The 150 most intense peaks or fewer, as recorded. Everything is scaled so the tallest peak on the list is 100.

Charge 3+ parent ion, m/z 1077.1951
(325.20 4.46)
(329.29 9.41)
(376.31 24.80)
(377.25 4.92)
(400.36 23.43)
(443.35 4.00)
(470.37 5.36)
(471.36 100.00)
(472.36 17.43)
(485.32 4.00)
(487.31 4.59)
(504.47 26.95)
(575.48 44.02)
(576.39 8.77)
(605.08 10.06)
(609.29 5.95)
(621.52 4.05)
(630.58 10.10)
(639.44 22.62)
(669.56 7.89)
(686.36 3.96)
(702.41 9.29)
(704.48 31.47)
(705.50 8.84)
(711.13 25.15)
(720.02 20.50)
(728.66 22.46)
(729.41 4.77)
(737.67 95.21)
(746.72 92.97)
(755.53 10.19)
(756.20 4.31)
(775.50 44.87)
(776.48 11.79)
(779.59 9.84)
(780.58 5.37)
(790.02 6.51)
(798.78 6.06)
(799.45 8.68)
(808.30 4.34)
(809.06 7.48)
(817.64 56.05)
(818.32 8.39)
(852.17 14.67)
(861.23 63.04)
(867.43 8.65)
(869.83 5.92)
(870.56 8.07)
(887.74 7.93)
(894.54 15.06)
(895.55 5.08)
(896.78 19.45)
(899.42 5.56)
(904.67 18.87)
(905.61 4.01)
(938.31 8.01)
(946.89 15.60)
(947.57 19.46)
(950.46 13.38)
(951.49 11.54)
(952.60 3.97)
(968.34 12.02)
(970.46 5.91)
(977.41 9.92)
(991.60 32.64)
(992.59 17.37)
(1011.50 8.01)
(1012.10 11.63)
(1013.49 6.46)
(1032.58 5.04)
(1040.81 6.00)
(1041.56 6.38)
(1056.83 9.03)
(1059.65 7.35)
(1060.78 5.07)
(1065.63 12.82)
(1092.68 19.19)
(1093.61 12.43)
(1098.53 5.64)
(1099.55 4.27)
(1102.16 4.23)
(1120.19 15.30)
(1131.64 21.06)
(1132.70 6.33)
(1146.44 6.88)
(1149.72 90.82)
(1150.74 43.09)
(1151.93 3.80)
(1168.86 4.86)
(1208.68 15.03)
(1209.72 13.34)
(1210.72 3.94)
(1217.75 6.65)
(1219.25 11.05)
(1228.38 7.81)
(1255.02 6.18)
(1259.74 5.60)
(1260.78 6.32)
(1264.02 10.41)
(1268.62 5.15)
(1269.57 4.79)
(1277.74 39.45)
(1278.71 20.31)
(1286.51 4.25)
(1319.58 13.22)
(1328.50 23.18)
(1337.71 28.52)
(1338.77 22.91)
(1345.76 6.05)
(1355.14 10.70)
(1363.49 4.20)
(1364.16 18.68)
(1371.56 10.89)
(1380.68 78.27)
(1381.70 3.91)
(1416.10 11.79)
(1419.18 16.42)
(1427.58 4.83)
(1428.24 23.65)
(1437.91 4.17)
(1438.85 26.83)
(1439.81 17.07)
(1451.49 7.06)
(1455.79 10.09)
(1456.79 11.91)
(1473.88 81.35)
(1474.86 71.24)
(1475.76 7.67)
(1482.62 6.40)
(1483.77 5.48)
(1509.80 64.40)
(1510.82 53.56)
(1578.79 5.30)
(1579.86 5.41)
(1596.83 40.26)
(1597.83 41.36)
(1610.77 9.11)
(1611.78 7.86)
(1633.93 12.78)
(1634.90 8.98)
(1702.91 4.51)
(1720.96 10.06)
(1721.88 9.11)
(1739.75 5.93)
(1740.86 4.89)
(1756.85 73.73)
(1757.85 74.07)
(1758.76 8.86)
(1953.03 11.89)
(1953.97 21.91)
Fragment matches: 376.31 [y1 +K[TMT6plex]], 504.47 [y2 +Q], 575.48 [y3 +A], 704.48 [y4 +E], 775.50 [y5 +A], 904.67 [y6 +E], 991.60 [y7 +S], 1092.68 [y8 +T], 1149.72 [y9 +G], 1277.74 [y10 +Q], 639.44 [y10 2+], 1473.88 [y12 +PV], 737.67 [y12 2+], 1633.93 [y13 +C[Carbamidomethyl]], 817.64 [y13 2+], 1720.96 [y14 +S], 861.23 [y14 2+], 896.78 [y15 2+ +A], 946.89 [y16 2+ +T], 1011.50 [y17 2+ +E], 1168.86 [y20 2+ +GQE], 1416.10 [y25 2+], 1451.49 [y26 2+ +A], 329.29 [b1 +[TMT6plex]-V], 400.36 [b2 +A], 471.36 [b3 +A], 779.59 [b6 +PPN], 894.54 [b7 +D], 1208.68 [b10 +GQE], 1337.71 [b11 +E], 1438.85 [b12 +T], 1509.80 [b13 +A], 755.53 [b13 2+], 1596.83 [b14 +S], 1756.85 [b15 +C[Carbamidomethyl]], 1953.03 [b17 +PV], 1120.19 [b20 2+ +QGT], 1228.38 [b22 2+ +SE], 1328.50 [b24 2+ +AE], 1259.74 [y10-H2O], 1260.78 [y10-NH3], 1455.79 [y12-H2O], 1456.79 [y12-NH3], 1702.91 [y14-H2O], 852.17 [y14-H2O 2+], 746.72 [b13-H2O 2+], 1578.79 [b14-H2O], 790.02 [b14-H2O 2+], 1219.25 [b22-H2O 2+], 443.35 [a3], 377.25 [y1 13C], 472.36 [b3 13C], 576.39 [y3 13C], 705.50 [y4 13C], 776.48 [y5 13C], 780.58 [b6 13C], 895.55 [b7 13C], 905.61 [y6 13C], 992.59 [y7 13C], 1093.61 [y8 13C], 1150.74 [y9 13C], 1209.72 [b10 13C], 1278.71 [y10 13C], 1338.77 [b11 13C], 1439.81 [b12 13C], 1474.86 [y12 13C], 1510.82 [b13 13C], 1597.83 [b14 13C], 1634.90 [y13 13C], 1721.88 [y14 13C], 1757.85 [b15 13C]
Ranked matches:
- [TMT6plex]-VAAPPNDGQEETASC[Carbamidomethyl]PVQGTSEAEAQK[TMT6plex]: 99%
Formula: C128[13C]8H219N35[15N]2O51S
Theoretical neutral mass: 3228.5610 Da
Error: +0.8 ppm
Cleavages seen: 21 of 26
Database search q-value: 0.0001
Protein: Zinc finger and SCAN domain-containing protein 29 (ZSCAN29, Q8IWY8)
Species: Homo sapiens
Order taken from the database: P4-N6, G8-E10, P16-V17

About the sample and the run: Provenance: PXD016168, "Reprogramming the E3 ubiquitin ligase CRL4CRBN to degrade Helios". Species: Homo sapiens. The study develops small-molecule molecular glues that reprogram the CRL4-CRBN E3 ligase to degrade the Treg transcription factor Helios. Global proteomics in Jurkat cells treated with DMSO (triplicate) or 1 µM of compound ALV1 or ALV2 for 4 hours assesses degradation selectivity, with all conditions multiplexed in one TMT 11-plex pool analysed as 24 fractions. The protease used was trypsin. Peptides were fragmented with CID and the spectra were recorded on Orbitrap Fusion Lumos. Fragment m/z values are accurate only to about 0.5.